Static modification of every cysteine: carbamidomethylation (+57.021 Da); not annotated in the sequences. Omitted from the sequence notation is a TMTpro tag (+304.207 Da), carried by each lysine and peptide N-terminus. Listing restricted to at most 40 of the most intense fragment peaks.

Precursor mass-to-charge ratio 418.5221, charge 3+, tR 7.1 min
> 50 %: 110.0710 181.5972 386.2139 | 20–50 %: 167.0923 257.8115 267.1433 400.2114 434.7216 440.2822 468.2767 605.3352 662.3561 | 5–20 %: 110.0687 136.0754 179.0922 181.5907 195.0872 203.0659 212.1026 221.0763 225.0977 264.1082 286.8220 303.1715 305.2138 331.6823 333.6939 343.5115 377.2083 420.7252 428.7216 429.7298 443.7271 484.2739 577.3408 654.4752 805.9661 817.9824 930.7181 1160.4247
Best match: YHGHSM[Oxidation]SD, high
PTMs: oxidation on M6 | Elemental formula: C46[13C]7H77N13[15N]2O18S | Monoisotopic mass: 1252.5467 Da | Neutral mass: 1252.544 Da | Order not shown by the fragments: S7-D8
Interpreted peaks:
110.0710  immonium H
136.0754  immonium Y
167.0923  int. HG-CO
195.0872  int. HG
203.0659  y2-H2O
221.0763  y2
225.0977  int. HS
303.1715  b2++
305.2138  tag ion
331.6823  b3++
400.2114  b4++
434.7216  b5-H2O++
440.2822  a1
443.7271  b5++
468.2767  b1
577.3408  a2
605.3352  b2
662.3561  b3

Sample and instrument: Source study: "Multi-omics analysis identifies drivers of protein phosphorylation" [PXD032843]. Sample organism: Mus musculus. Digestion: trypsin. Precursors were fragmented using HCD.